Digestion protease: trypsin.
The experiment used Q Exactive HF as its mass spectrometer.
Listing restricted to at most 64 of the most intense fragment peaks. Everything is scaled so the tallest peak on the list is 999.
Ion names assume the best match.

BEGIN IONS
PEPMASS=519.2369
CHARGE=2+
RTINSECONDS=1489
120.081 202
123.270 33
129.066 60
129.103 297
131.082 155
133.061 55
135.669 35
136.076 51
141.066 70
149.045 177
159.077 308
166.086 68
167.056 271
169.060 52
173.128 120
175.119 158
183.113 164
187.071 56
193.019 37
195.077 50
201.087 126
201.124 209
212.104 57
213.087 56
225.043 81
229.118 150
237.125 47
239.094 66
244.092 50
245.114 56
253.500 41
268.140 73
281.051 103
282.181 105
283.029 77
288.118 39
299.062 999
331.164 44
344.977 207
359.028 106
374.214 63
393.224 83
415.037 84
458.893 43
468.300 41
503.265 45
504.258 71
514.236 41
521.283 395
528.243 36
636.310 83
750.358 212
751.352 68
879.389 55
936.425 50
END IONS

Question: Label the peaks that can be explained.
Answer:
y1: 166.086
y2: 237.125
y3: 393.224
y4: 521.283
y5: 636.310
y6: 750.358
y7: 879.389
y8: 936.425
b2: 159.077
b3: 288.118
y4-17: 504.258
b2-18: 141.066
a2: 131.082
NDQR internal: 514.236
imm F: 120.081

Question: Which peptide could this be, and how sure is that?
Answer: TGENDQRAF (0.99)